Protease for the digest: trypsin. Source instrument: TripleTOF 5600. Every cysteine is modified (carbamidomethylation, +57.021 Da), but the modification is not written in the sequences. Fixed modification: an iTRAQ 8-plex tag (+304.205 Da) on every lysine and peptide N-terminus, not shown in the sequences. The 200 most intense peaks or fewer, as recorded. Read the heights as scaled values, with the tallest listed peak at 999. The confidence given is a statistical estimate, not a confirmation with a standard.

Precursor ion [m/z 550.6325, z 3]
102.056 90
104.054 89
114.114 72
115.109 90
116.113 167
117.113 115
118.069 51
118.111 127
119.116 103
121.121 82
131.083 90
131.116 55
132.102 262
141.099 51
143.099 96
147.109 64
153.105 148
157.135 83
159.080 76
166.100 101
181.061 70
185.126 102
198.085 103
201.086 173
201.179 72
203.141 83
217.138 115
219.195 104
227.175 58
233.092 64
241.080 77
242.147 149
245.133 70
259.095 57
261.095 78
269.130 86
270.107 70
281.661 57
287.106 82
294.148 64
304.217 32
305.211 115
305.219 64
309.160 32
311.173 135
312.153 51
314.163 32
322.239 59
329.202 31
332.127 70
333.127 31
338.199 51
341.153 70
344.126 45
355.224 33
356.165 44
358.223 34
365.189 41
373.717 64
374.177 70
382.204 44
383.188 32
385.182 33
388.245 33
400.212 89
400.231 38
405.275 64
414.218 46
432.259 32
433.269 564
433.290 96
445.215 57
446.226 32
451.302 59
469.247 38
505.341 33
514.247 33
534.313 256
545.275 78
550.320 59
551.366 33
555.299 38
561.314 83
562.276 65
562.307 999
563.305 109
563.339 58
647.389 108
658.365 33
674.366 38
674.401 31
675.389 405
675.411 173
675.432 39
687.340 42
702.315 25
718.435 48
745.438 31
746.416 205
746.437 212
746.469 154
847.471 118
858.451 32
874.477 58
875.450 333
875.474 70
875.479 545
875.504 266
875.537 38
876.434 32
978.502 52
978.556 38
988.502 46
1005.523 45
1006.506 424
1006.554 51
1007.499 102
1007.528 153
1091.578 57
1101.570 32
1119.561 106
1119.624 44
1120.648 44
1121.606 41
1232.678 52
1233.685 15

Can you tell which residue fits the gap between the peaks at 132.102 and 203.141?
Delta = 71.039; match: alanine (A) (residue mass 71.037).

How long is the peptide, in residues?
12 amino acid residues.

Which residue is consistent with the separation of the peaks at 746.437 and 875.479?
For a gap of 129.042, the match is glutamate (E), with residue mass 129.043.

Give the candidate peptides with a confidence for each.
QELAEMILQSAL [0.99]

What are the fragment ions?
102.056: Imm-E
104.054: Imm-M
114.114: reporter
115.109: reporter
116.113: reporter
117.113: reporter
118.111: reporter
119.116: reporter
121.121: reporter
132.102: y_1
185.126: y_2-H2O
201.086: int. AE
203.141: y_2
217.138: int. MI-CO
227.175: int. IL
242.147: int. LQ
245.133: int. MI
305.211: whole tag
332.127: int. AEM
333.127: int. AEM isotope
356.165: int. EMI-H2O
374.177: int. EMI
400.212: y_4-H2O
405.275: a_1
433.269: b_1
445.215: int. LAEM
446.226: int. LAEM isotope
534.313: a_2
545.275: b_2-NH3
562.307: b_2
563.305: b_2 isotope
647.389: a_3
658.365: b_3-NH3
675.389: b_3
718.435: a_4
746.437: b_4
847.471: a_5
858.451: b_5-NH3
875.479: b_5
988.502: b_6-H2O
1006.506: b_6
1007.499: b_6 isotope
1101.570: b_7-H2O
1119.624: b_7
1232.678: b_8
1233.685: b_8 isotope

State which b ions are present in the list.
b1, b2, b3, b4, b5, b6, b7 and b8.

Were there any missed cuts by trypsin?
It has none.

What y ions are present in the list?
y1 and y2.